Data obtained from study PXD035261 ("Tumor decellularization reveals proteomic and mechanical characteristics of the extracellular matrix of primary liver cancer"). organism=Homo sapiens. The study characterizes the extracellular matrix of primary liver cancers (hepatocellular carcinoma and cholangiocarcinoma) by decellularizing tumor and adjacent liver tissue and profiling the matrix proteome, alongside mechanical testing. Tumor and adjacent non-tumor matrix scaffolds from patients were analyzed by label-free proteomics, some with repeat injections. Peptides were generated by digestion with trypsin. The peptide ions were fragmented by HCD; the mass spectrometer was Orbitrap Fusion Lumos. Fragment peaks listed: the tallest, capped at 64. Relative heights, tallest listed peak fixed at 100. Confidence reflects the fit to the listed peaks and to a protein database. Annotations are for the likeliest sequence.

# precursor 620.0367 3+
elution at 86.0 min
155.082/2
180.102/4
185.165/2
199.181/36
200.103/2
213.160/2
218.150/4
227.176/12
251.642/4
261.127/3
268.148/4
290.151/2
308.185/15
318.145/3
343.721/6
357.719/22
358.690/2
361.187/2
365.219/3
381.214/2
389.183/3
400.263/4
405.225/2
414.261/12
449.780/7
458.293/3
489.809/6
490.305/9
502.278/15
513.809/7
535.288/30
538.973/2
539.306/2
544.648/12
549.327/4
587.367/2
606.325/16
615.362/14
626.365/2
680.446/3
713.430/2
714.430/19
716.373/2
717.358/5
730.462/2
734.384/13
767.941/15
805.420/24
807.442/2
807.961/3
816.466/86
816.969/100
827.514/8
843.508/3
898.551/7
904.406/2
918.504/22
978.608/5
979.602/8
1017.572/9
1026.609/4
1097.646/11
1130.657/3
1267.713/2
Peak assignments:
218.150,y2 +AK
381.214,y3 +Y
535.288,y5 +PG
268.148,y5++
606.325,y6 +A
734.384,y7 +Q
805.420,y8 +A
918.504,y9 +I
1017.572,y10 +V
1130.657,y11 +I
1267.713,y12 +H
767.941,y15++ +PGI
816.466,y16++ +P
544.648,y16+++
227.176,b2 +LL
717.358,y7-NH3
807.961,y16-NH3++
199.181,a2
155.082,internal PG
185.165,internal IV-CO
200.103,internal AQ
213.160,internal IV
318.145,internal PGY
365.219,internal LPPG
389.183,internal APGY
405.225,internal PGIH
502.278,internal PPGIH
615.362,internal PPGIHI
816.969,y16++ isotope
Ranked matches:
* LLPPGIHIVIAQAPGYAK: 99%
Modifications: none; Elemental formula: C89H144N22O21; Calculated mass: 1857.0876 Da; Error: +0.3 ppm; Matched intensity: 69%; Backbone bonds with an ion: 12 of 17; Stretches of unproven order: P4-I6, P14-G15, A17-K18